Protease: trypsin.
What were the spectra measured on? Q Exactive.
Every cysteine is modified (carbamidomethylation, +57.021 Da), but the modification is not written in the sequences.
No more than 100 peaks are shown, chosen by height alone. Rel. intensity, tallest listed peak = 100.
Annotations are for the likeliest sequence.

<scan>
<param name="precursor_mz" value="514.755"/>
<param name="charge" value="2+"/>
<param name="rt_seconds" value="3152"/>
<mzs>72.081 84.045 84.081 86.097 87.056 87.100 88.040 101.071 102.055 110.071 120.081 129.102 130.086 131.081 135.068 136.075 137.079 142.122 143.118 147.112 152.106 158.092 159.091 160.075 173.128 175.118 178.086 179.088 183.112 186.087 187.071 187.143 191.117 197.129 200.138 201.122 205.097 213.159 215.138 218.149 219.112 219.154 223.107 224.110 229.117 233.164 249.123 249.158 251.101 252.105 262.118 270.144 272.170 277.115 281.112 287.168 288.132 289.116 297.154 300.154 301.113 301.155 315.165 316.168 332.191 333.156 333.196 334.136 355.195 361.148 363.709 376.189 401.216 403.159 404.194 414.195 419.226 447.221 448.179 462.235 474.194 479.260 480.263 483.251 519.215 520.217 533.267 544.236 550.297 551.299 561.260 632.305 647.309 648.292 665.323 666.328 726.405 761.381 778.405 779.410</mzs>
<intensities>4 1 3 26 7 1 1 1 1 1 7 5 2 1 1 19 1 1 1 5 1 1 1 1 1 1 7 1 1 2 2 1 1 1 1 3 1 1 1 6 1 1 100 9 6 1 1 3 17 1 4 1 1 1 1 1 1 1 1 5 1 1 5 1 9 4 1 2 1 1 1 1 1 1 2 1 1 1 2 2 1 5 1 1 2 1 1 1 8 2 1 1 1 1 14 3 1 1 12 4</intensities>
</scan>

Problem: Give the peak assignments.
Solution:
- 84.081: K-NH3 immonium
- 86.097: L/I immonium
- 87.056: N immonium
- 87.100: L/I immonium M+1
- 88.040: D immonium
- 120.081: F immonium
- 129.102: y1-H2O
- 130.086: y1-NH3
- 136.075: Y immonium
- 137.079: Y immonium M+1
- 147.112: y1
- 158.092: int. NA-CO
- 186.087: int. NA
- 187.071: int. DA
- 191.117: int. AF-CO
- 200.138: y2-H2O
- 201.122: y2-NH3
- 218.149: y2
- 219.112: int. AF
- 219.154: y2 M+1
- 223.107: a2
- 224.110: a2 M+1
- 229.117: int. LD
- 251.101: b2
- 252.105: b2 M+1
- 262.118: int. FN
- 300.154: int. LDA
- 301.155: int. LDA M+1
- 315.165: y3-NH3
- 316.168: y3-NH3 M+1
- 332.191: y3
- 333.156: int. AFN
- 333.196: y3 M+1
- 334.136: int. DAF
- 404.194: int. AFNA
- 447.221: int. LDAF
- 448.179: int. DAFN
- 462.235: y4-NH3
- 479.260: y4
- 480.263: y4 M+1
- 533.267: y5-NH3
- 550.297: y5
- 551.299: y5 M+1
- 647.309: y6-H2O
- 648.292: y6-NH3
- 665.323: y6
- 666.328: y6 M+1
- 761.381: y7-NH3
- 778.405: y7
- 779.410: y7 M+1

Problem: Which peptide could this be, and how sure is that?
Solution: SYLDAFNAK
Assignment confidence: very strong, 99%

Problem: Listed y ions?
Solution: y1, y2, y3, y4, y5, y6 and y7.

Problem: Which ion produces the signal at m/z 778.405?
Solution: It is y7 at m/z 778.405: the last 7 residues (LDAFNAK), charge 1+.